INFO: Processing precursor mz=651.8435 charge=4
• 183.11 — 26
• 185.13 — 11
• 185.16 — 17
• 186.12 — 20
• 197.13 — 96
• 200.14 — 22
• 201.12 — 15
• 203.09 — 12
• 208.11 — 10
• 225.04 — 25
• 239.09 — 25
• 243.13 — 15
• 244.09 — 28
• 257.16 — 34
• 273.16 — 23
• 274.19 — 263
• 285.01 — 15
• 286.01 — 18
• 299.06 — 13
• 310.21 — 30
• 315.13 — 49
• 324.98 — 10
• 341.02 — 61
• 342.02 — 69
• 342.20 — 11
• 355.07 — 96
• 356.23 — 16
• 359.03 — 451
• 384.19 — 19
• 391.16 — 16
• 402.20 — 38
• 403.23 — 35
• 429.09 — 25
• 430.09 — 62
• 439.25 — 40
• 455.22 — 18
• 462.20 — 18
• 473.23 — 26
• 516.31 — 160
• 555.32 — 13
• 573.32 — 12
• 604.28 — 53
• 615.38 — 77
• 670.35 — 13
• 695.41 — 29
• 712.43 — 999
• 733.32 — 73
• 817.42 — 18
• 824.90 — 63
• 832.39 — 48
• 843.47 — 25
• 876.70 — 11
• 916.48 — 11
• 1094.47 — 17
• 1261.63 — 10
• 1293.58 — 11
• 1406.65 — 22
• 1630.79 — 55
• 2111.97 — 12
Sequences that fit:
  SGKEAMEVFDQALKNIMPVLEVR: confident, 99%
Mods: none
Molecular formula: C114H190N30O35S2
Theoretical neutral mass: 2603.3451 Da
Error: -0.1 ppm
Bonds covered: 16 of 22
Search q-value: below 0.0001
Precursor neutral mass: 2603.345 Da
Order taken from the database: S1-K3, F9-D10, Q11-A12, K14-N15, V22-R23
Identified fragments: y6 at 712.43; y2 at 274.19; y4 at 516.31; internal PV at 197.13; y5 at 615.38; b7 at 733.32; b15^2 at 824.90; b15-H2O at 1630.79; b6 at 604.28; internal DQA at 315.13; b8 at 832.39; internal PVLE at 439.25; b4 at 402.20; y3 at 403.23; y2-NH3 at 257.16; internal PVL at 310.21; y6-NH3 at 695.41; internal DQ at 244.09; b5 at 473.23; y7 at 843.47; b3 at 273.16; b13 at 1406.65; internal GK at 186.12; b4-H2O at 384.19; internal FDQA at 462.20; b5-H2O at 455.22; b10 at 1094.47; internal LKN at 356.23; internal FDQ at 391.16; internal LE at 243.13; internal AM at 203.09; internal VLE at 342.20; b12 at 1293.58; internal AL at 185.13

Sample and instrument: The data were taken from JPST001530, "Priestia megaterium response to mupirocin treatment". This one is from Priestia megaterium NBRC 15308 = ATCC 14581. Sample conditions: strain: NBRC 15308 (ATCC 14581). Enzyme used for proteolysis: trypsin. Instrument for these spectra: Q Exactive.